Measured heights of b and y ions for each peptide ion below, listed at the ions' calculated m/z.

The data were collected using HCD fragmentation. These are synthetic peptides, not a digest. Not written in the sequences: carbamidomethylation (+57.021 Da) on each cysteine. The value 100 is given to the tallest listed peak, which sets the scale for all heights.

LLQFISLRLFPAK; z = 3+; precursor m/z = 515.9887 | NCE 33
Peak: 147.113 / 48.5 "y1"
Peak: 218.150 / 7.7 "y2"
Peak: 227.175 / 37.4 "b2"
Peak: 315.203 / 77.7 "y3"
Peak: 355.234 / 10.8 "b3"
Peak: 462.271 / 10.5 "y4"
Peak: 466.290 / 30.8 "y8²⁺"
Peak: 522.832 / 29.0 "y9²⁺"
Peak: 596.366 / 83.6 "y10²⁺"
Peak: 660.395 / 100.0 "y11²⁺"
Peak: 700.427 / 2.9 "b12²⁺"
Peak: 716.937 / 40.9 "y12²⁺"
Peak: 731.456 / 4.7 "y6"
Peak: 844.540 / 4.0 "y7"
Peak: 931.572 / 53.3 "y8"
Peak: 1044.656 / 42.3 "y9"
Peak: 1084.688 / 2.6 "b9"
Peak: 1191.725 / 22.9 "y10"

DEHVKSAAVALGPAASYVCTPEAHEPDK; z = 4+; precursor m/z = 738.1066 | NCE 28
Peak: 147.113 / 15.7 "y1"
Peak: 359.193 / 73.4 "y3"
Peak: 382.136 / 41.8 "b3"
Peak: 384.188 / 14.3 "b7²⁺"
Peak: 419.706 / 23.6 "b8²⁺"
Peak: 461.717 / 30.3 "y8²⁺"
Peak: 469.241 / 17.8 "b9²⁺"
Peak: 481.204 / 42.3 "b4"
Peak: 488.235 / 12.9 "y4"
Peak: 504.759 / 64.8 "b10²⁺"
Peak: 561.301 / 24.0 "b11²⁺"
Peak: 589.812 / 14.1 "b12²⁺"
Peak: 591.270 / 45.6 "y16³⁺"
Peak: 592.256 / 14.2 "y10²⁺"
Peak: 625.294 / 21.0 "y5"
Peak: 641.790 / 23.2 "y11²⁺"
Peak: 696.331 / 22.7 "y6"
Peak: 723.322 / 25.7 "y12²⁺"
Peak: 766.838 / 27.5 "y13²⁺"
Peak: 802.357 / 45.5 "y14²⁺"
Peak: 837.875 / 15.1 "y15²⁺"
Peak: 838.405 / 42.7 "b8"
Peak: 886.401 / 89.0 "y16²⁺"
Peak: 914.912 / 55.7 "y17²⁺"
Peak: 922.427 / 100.0 "y8"
Peak: 937.474 / 37.2 "b9"
Peak: 1008.511 / 57.5 "b10"
Peak: 1014.496 / 9.1 "b20²⁺"
Peak: 1023.474 / 42.3 "y9"
Peak: 1121.595 / 20.3 "b11"
Peak: 1178.616 / 37.2 "b12"
Peak: 1183.505 / 80.9 "y10"
Peak: 1282.573 / 39.5 "y11"
Peak: 1445.637 / 16.1 "y12"
Peak: 1532.669 / 20.6 "y13"

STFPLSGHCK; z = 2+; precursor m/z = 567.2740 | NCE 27
Peak: 147.113 / 2.0 "y1"
Peak: 189.087 / 11.4 "b2"
Peak: 307.143 / 5.0 "y2"
Peak: 336.155 / 2.7 "b3"
Peak: 351.174 / 1.6 "y6²⁺"
Peak: 399.700 / 58.6 "y7²⁺"
Peak: 433.208 / 1.5 "b4"
Peak: 444.202 / 2.0 "y3"
Peak: 473.234 / 53.2 "y8²⁺"
Peak: 501.224 / 5.1 "y4"
Peak: 523.758 / 2.1 "y9²⁺"
Peak: 588.256 / 14.2 "y5"
Peak: 701.340 / 10.4 "y6"
Peak: 798.393 / 100.0 "y7"
Peak: 827.405 / 1.1 "b8"
Peak: 945.461 / 14.8 "y8"
Peak: 987.435 / 0.9 "b9"

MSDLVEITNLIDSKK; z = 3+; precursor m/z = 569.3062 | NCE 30
Peak: 147.113 / 37.9 "y1"
Peak: 219.080 / 27.7 "b2"
Peak: 275.208 / 6.6 "y2"
Peak: 334.107 / 35.7 "b3"
Peak: 362.240 / 16.9 "y3"
Peak: 447.191 / 9.4 "b4"
Peak: 459.766 / 15.8 "y8²⁺"
Peak: 477.267 / 34.1 "y4"
Peak: 516.308 / 11.5 "y9²⁺"
Peak: 546.259 / 16.2 "b5"
Peak: 580.830 / 31.2 "y10²⁺"
Peak: 590.351 / 50.5 "y5"
Peak: 630.364 / 51.4 "y11²⁺"
Peak: 675.302 / 18.6 "b6"
Peak: 686.906 / 29.1 "y12²⁺"
Peak: 703.435 / 23.3 "y6"
Peak: 744.419 / 38.2 "y13²⁺"
Peak: 787.935 / 100.0 "y14²⁺"
Peak: 817.478 / 45.7 "y7"
Peak: 918.525 / 74.6 "y8"
Peak: 1031.609 / 45.7 "y9"
Peak: 1160.652 / 49.1 "y10"
Peak: 1259.721 / 9.7 "y11"

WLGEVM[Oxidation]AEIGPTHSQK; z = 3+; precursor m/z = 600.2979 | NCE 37
Peak: 147.113 / 18.0 "y1"
Peak: 349.185 / 6.5 "y6²⁺"
Peak: 362.203 / 24.6 "y3"
Peak: 377.696 / 10.8 "y7²⁺"
Peak: 434.238 / 5.2 "y8²⁺"
Peak: 486.235 / 4.6 "b4"
Peak: 499.262 / 20.2 "y4"
Peak: 585.303 / 7.3 "b5"
Peak: 600.310 / 20.8 "y5"
Peak: 657.330 / 4.7 "y12²⁺"
Peak: 697.363 / 39.6 "y6"
Peak: 732.339 / 5.6 "b6"
Peak: 754.384 / 100.0 "y7"
Peak: 803.376 / 6.0 "b7"
Peak: 867.468 / 47.0 "y8"
Peak: 996.511 / 23.9 "y9"
Peak: 1067.548 / 26.9 "y10"

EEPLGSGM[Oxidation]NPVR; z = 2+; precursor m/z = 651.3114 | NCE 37
Peak: 175.119 / 16.9 "y1"
Peak: 259.092 / 22.7 "b2"
Peak: 274.187 / 2.4 "y2"
Peak: 356.145 / 2.8 "b3"
Peak: 371.240 / 15.1 "y3"
Peak: 473.742 / 3.0 "y9²⁺"
Peak: 485.283 / 8.7 "y4"
Peak: 522.269 / 19.7 "y10²⁺"
Peak: 632.318 / 1.5 "y5"
Peak: 689.340 / 13.5 "y6"
Peak: 776.372 / 16.3 "y7"
Peak: 833.393 / 100.0 "y8"
Peak: 946.477 / 33.0 "y9"
Peak: 1043.530 / 12.0 "y10"

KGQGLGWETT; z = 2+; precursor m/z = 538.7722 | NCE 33
Peak: 120.066 / 100.0 "y1"
Peak: 186.124 / 3.8 "b2"
Peak: 221.113 / 64.9 "y2"
Peak: 271.158 / 1.0 "b6²⁺"
Peak: 314.182 / 9.0 "b3"
Peak: 350.156 / 2.4 "y3"
Peak: 364.198 / 6.3 "b7²⁺"
Peak: 371.204 / 3.9 "b4"
Peak: 428.719 / 3.1 "b8²⁺"
Peak: 479.243 / 10.1 "b9²⁺"
Peak: 484.288 / 26.8 "b5"
Peak: 541.309 / 26.7 "b6"
Peak: 727.389 / 39.7 "b7"
Peak: 856.431 / 52.4 "b8"
Peak: 957.479 / 10.6 "b9"

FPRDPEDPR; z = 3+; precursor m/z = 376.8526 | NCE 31
Peak: 136.589 / 0.2 "y2²⁺"
Peak: 175.119 / 14.6 "y1"
Peak: 245.128 / 0.1 "b2"
Peak: 258.632 / 4.3 "b4²⁺"
Peak: 272.172 / 100.0 "y2"
Peak: 307.151 / 0.6 "y5²⁺"
Peak: 307.158 / 0.6 "b5²⁺"
Peak: 371.680 / 0.1 "b6²⁺"
Peak: 387.199 / 0.8 "y3"
Peak: 401.230 / 0.8 "b3"
Peak: 491.241 / 1.6 "y8²⁺"
Peak: 516.257 / 4.8 "b4"
Peak: 728.321 / 0.2 "y6"
Peak: 742.352 / 0.7 "b6"

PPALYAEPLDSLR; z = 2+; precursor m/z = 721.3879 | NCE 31
Peak: 175.119 / 42.8 "y1"
Peak: 195.113 / 20.0 "b2"
Peak: 266.150 / 54.2 "b3"
Peak: 288.203 / 6.4 "y2"
Peak: 375.235 / 67.4 "y3"
Peak: 379.234 / 47.4 "b4"
Peak: 542.297 / 31.1 "b5"
Peak: 613.334 / 25.1 "b6"
Peak: 672.862 / 71.2 "y12²⁺"
Peak: 700.399 / 100.0 "y6"
Peak: 742.377 / 33.7 "b7"
Peak: 829.441 / 54.2 "y7"
Peak: 900.479 / 79.2 "y8"
Peak: 1063.542 / 83.6 "y9"
Peak: 1067.541 / 17.3 "b10"
Peak: 1176.626 / 33.5 "y10"
Peak: 1247.663 / 27.8 "y11"
Peak: 1344.716 / 38.6 "y12"

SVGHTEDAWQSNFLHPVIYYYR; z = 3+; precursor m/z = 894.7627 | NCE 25
Peak: 175.119 / 18.5 "y1"
Peak: 381.188 / 22.6 "b4"
Peak: 482.236 / 8.1 "b5"
Peak: 555.790 / 23.7 "y8²⁺"
Peak: 726.305 / 7.3 "b7"
Peak: 730.315 / 24.4 "b13²⁺"
Peak: 786.404 / 20.7 "y12²⁺"
Peak: 797.342 / 8.8 "b8"
Peak: 850.433 / 7.9 "y13²⁺"
Peak: 855.387 / 100.0 "b15²⁺"
Peak: 943.473 / 22.1 "y14²⁺"
Peak: 973.514 / 99.4 "y7"
Peak: 978.991 / 20.3 "y15²⁺"
Peak: 1036.505 / 19.7 "y16²⁺"
Peak: 1101.026 / 29.9 "y17²⁺"
Peak: 1110.573 / 32.9 "y8"
Peak: 1151.550 / 58.7 "y18²⁺"
Peak: 1248.590 / 18.7 "y20²⁺"

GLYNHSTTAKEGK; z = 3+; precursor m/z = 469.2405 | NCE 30
Peak: 147.113 / 4.4 "y1"
Peak: 171.113 / 13.0 "b2"
Peak: 204.134 / 14.2 "y2"
Peak: 333.177 / 5.9 "y3"
Peak: 461.272 / 6.5 "y4"
Peak: 479.751 / 34.4 "y9²⁺"
Peak: 532.309 / 6.7 "y5"
Peak: 536.773 / 18.4 "y10²⁺"
Peak: 537.272 / 10.0 "b10²⁺"
Peak: 618.304 / 100.0 "y11²⁺"
Peak: 633.357 / 5.9 "y6"
Peak: 734.404 / 6.4 "y7"
Peak: 821.436 / 11.5 "y8"
Peak: 958.495 / 6.1 "y9"

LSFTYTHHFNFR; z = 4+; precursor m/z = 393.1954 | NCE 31
Peak: 175.119 / 13.6 "y1"
Peak: 201.123 / 6.3 "b2"
Peak: 322.187 / 8.3 "y2"
Peak: 360.682 / 32.6 "y5²⁺"
Peak: 429.212 / 47.1 "y6²⁺"
Peak: 436.230 / 18.4 "y3"
Peak: 457.219 / 4.3 "y10³⁺"
Peak: 479.736 / 30.0 "y7²⁺"
Peak: 561.267 / 26.3 "y8²⁺"
Peak: 583.299 / 67.1 "y4"
Peak: 611.791 / 40.7 "y9²⁺"
Peak: 612.303 / 45.4 "b5"
Peak: 685.325 / 3.3 "y10²⁺"
Peak: 720.358 / 100.0 "y5"
Peak: 857.417 / 22.4 "y6"
Peak: 958.464 / 18.9 "y7"
Peak: 1121.528 / 1.6 "y8"
Peak: 1369.644 / 1.1 "y10"

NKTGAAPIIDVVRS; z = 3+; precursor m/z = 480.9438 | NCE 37
Peak: 106.050 / 1.0 "y1"
Peak: 230.648 / 0.4 "y4²⁺"
Peak: 236.629 / 0.6 "b5²⁺"
Peak: 243.145 / 10.8 "b2"
Peak: 262.151 / 6.1 "y2"
Peak: 272.148 / 2.4 "b6²⁺"
Peak: 320.674 / 12.2 "b7²⁺"
Peak: 344.193 / 9.7 "b3"
Peak: 344.703 / 0.5 "y6²⁺"
Peak: 361.219 / 20.5 "y3"
Peak: 377.216 / 0.3 "b8²⁺"
Peak: 401.214 / 1.1 "b4"
Peak: 449.771 / 1.8 "y8²⁺"
Peak: 460.288 / 61.8 "y4"
Peak: 472.251 / 11.2 "b5"
Peak: 543.289 / 87.9 "b6"
Peak: 575.315 / 100.0 "y5"
Peak: 640.341 / 3.7 "b7"
Peak: 688.399 / 70.5 "y6"
Peak: 753.425 / 14.2 "b8"
Peak: 801.483 / 13.7 "y7"
Peak: 898.536 / 4.8 "y8"
Peak: 981.536 / 0.6 "b10"

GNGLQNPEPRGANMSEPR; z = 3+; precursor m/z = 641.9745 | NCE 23
Peak: 172.072 / 6.7 "b2"
Peak: 175.119 / 1.7 "y1"
Peak: 229.093 / 7.9 "b3"
Peak: 272.172 / 7.6 "y2"
Peak: 342.177 / 6.9 "b4"
Peak: 470.236 / 4.9 "b5"
Peak: 557.775 / 22.7 "y10²⁺"
Peak: 584.279 / 7.7 "b6"
Peak: 622.296 / 7.5 "y11²⁺"
Peak: 670.822 / 100.0 "y12²⁺"
Peak: 727.844 / 62.5 "y13²⁺"
Peak: 733.330 / 1.7 "y6"
Peak: 791.873 / 71.0 "y14²⁺"
Peak: 810.374 / 1.8 "b8"
Peak: 848.415 / 9.7 "y15²⁺"
Peak: 876.926 / 27.5 "y16²⁺"